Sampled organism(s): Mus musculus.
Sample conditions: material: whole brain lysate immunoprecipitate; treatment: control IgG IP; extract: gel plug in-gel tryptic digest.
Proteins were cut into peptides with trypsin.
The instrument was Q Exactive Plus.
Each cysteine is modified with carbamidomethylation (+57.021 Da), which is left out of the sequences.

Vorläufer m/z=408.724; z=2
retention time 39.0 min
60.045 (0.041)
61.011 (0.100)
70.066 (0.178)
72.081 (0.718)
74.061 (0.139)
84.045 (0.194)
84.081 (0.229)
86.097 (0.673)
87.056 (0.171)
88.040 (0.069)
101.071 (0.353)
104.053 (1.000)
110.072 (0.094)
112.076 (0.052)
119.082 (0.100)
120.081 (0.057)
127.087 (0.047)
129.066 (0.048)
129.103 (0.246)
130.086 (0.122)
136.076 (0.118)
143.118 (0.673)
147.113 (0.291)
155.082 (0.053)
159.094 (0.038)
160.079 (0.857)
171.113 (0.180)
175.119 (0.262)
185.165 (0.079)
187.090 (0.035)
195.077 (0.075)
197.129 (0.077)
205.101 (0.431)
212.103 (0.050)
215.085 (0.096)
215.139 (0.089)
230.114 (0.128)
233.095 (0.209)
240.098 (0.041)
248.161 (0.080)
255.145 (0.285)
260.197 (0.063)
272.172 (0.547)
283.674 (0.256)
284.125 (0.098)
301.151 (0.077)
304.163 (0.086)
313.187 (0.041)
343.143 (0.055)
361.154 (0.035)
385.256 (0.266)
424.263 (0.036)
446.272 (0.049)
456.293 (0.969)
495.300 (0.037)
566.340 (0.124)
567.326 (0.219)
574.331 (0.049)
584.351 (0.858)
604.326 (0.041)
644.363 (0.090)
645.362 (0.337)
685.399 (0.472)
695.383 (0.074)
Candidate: MTQALPR (almost certain, 99%)
Mods: none; Formula: C34H61N11O10S; Calculated mass: 815.4324 Da; Explained intensity: 55%; Bonds covered: 6 of 6; Source protein: Synapsin-1 (Syn1, O88935); Position in protein: 414-420; Observed mass: 815.433 Da; Residues whose order the peaks leave open: none
Annotated peaks:
m/z 175.119: y1
m/z 272.172: y2
m/z 385.256: y3
m/z 456.293: y4
m/z 584.351: y5
m/z 685.399: y6
m/z 233.095: b2
m/z 361.154: b3
m/z 255.145: y2-NH3
m/z 567.326: y5-NH3
m/z 215.085: b2-H2O
m/z 343.143: b3-H2O
m/z 205.101: a2
m/z 212.103: int. TQ-H2O
m/z 230.114: int. TQ
m/z 301.151: int. TQA
m/z 313.187: int. QAL
m/z 70.066: imm P
m/z 74.061: imm T
m/z 84.045: imm Q-NH3
m/z 86.097: imm L/I
m/z 101.071: imm Q
m/z 104.053: imm M